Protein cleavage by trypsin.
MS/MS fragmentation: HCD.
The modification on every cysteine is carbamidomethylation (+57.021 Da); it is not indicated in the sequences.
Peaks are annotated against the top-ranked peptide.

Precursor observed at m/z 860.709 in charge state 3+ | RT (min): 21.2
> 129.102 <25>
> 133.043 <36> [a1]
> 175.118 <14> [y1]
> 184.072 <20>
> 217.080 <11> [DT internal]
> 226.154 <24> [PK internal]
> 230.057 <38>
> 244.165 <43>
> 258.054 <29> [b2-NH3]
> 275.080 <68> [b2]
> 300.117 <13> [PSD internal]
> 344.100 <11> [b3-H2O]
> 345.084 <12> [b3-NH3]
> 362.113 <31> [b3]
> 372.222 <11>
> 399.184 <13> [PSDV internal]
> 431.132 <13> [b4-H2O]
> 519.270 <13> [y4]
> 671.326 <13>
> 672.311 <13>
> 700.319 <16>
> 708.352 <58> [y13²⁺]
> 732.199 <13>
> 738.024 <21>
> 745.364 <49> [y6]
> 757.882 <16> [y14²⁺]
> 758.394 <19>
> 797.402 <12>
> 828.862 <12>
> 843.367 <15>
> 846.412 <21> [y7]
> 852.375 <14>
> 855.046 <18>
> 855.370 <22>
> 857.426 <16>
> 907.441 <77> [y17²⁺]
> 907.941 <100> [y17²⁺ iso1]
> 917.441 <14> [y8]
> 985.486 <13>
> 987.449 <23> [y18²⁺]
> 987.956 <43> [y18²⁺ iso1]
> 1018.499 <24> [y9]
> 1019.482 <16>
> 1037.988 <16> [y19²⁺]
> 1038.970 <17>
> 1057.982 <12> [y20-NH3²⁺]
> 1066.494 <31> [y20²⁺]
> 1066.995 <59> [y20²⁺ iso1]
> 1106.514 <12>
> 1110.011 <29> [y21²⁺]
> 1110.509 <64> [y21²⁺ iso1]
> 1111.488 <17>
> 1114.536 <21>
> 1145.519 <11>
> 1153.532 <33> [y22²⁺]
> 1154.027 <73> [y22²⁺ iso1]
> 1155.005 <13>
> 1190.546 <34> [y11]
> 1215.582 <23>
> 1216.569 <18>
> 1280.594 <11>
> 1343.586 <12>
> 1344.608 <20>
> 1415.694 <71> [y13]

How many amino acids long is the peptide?
It contains 24 residues.

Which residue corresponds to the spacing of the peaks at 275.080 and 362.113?
Peak-to-peak difference 87.033; matches serine (S), residue mass 87.032.

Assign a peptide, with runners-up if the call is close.
CNSSGTCPSDVPKGDTATPECALR (high)

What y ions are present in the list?
y1, y4, y6, y7, y8, y9, y11, y13, y14, y17, y18, y19, y20, y21 and y22.

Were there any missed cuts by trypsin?
It contains 1, located after K13.

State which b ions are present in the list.
b2 and b3.